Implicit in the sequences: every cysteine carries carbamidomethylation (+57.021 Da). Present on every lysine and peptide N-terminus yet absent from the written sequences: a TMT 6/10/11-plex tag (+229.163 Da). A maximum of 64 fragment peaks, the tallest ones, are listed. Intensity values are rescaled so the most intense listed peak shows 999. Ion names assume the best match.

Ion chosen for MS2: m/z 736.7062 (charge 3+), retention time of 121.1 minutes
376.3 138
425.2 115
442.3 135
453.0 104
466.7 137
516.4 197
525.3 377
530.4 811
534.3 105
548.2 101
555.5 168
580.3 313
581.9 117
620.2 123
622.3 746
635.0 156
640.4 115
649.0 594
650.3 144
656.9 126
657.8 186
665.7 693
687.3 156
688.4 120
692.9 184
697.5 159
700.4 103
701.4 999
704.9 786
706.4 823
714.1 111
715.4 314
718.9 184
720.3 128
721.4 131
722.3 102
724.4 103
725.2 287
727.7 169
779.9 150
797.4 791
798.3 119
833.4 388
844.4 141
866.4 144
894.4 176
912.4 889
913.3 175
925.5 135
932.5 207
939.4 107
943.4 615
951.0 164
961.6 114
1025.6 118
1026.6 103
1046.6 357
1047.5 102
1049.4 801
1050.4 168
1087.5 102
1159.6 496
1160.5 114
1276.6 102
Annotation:
650.3 → y5
797.4 → y6 +F
912.4 → y7 +N(deam)
1049.4 → y8 +H
525.3 → y8++
581.9 → y9++ +I
1276.6 → y10 +N
939.4 → y16++
622.3 → b4
833.4 → b6 +PN
932.5 → b7 +V
1046.6 → b8 +N
1159.6 → b9 +I
580.3 → b9++
649.0 → b10++ +H
706.4 → b11++ +N(deam)
779.9 → b12++ +F
894.4 → y7-H2O
516.4 → y8-H2O++
701.4 → b5-H2O
697.5 → b11-H2O++
798.3 → y6 13C
913.3 → y7 13C
1047.5 → b8 13C
1050.4 → y8 13C
1160.5 → b9 13C
Proposed peptide: TAGYPNVNIHN(deam)FTTSWR
Estimated probability: 99%
Modified residues: deamidation on N11
Elemental formula: C97[13C]4H147N26[15N]O29
Protein: Spectrin beta chain, non-erythrocytic 1 (SPTBN1, Q01082)
Protein positions: 187-203
Protein's organism: Homo sapiens
Residues whose order the peaks leave open: A2-Y4, P5-N6, T13-R17

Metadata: Sample species: Homo sapiens. Proteolysis was carried out with trypsin. Note that the data were acquired on Orbitrap Fusion Lumos with CID fragmentation. MS2 resolution: low (0.5 m/z tolerance).